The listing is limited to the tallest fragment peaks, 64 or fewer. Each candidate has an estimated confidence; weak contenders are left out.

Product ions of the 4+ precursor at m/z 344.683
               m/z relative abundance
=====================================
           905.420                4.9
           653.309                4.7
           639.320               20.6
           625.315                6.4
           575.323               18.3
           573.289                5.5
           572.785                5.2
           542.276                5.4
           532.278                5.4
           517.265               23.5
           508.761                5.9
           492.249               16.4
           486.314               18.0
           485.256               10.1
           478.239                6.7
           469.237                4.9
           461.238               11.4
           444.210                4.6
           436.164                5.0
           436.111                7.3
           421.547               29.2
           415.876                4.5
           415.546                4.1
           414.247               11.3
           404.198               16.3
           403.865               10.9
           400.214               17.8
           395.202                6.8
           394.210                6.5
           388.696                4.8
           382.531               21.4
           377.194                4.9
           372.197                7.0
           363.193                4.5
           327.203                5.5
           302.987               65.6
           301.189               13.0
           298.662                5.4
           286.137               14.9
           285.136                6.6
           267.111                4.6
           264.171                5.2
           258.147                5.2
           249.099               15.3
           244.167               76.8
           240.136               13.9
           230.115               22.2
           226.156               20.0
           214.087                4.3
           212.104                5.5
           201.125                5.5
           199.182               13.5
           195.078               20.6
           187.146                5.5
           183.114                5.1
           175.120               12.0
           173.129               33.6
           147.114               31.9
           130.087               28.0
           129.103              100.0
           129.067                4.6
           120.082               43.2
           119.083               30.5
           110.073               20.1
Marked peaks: 147.114: y1+, 244.167: y2+, 492.249: y4+, 639.320: y5+, 388.696: y6++, 905.420: y7+, 517.265: y8++, 421.547: y10+++, 129.103: y1-H2O+, 130.087: y1-NH3+, 226.156: y2-H2O+, 327.203: y3-H2O+, 575.323: y5-CH4SO+, 444.210: y7-H2O++, 572.785: y9-NH3++, 187.146: a2+, 542.276: int KEHF, 110.073: imm. H, 120.082: imm. F, 573.289: y9-NH3++ isotope
Possible identities:
#1 ITQKEHFM(ox)TPK: 99%
Mods: oxidation on M8
Molecular formula: C61H98N16O18S
Monoisotopic mass: 1374.6966 Da
Bond coverage: 8 of 10
Protein's organism: Homo sapiens
Order taken from the database: T2-Q3, M8-T9

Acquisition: Organism: Homo sapiens. The protease used was trypsin. The method of fragmentation was HCD.